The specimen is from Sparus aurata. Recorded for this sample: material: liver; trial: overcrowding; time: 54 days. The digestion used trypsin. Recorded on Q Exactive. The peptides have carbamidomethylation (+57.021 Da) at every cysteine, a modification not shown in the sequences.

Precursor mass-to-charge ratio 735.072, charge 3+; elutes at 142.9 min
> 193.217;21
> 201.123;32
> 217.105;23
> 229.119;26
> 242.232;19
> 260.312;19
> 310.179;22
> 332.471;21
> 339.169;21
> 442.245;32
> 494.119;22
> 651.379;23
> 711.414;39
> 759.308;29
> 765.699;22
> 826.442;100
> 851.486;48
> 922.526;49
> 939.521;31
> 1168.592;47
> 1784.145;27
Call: SARPTVVDINDLASLVEIYK
Confidence: probable
Modifications: none | Elemental formula: C98H163N25O32 | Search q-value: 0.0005 | Organism: Sparus aurata | Termini: one end was not made by the enzyme
Ions assigned:
310.179 y2+
651.379 y5+
851.486 y7+
922.526 y8+
711.414 b7+
826.442 b8+
939.521 b9+
1168.592 b11+
201.123 int. TV
229.119 int. DI